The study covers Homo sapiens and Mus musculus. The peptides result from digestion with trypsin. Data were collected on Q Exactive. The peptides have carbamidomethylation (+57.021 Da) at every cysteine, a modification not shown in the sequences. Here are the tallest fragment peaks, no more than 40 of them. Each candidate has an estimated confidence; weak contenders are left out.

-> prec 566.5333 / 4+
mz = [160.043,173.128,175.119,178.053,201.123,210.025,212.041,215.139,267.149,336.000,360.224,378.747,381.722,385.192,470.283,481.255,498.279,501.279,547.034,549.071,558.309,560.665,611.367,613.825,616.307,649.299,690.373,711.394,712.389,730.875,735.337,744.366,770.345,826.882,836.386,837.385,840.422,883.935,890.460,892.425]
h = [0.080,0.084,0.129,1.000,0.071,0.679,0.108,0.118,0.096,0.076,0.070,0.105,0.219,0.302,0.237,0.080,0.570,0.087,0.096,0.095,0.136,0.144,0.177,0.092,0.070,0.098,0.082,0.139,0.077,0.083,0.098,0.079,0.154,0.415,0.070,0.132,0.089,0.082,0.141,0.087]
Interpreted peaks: y4 (360.224) | y6 (649.299) | y13^2+ (770.345) | y14^2+ (826.882) | b4 (385.192) | b5 (498.279) | b6 (611.367) | b11^2+ (613.825) | y2-17 (201.123) | b5-17 (481.255) | a5 (470.283)
Peptide matches: {"RGGNIILACRDMEKCEAAAK": "probable"}
Modified residues: only the fixed ones | Error: +0.4 ppm | Explained intensity: 34% | Bonds covered: 7 of 19 | Protein match: Retinol dehydrogenase 13 (RDH13, Q8NBN7) | Protein's organism: Homo sapiens | Precursor neutral mass: 2262.104 Da | Order not shown by the fragments: R1-N4, A8-D11, M12-K14, C15-E16, A17-K20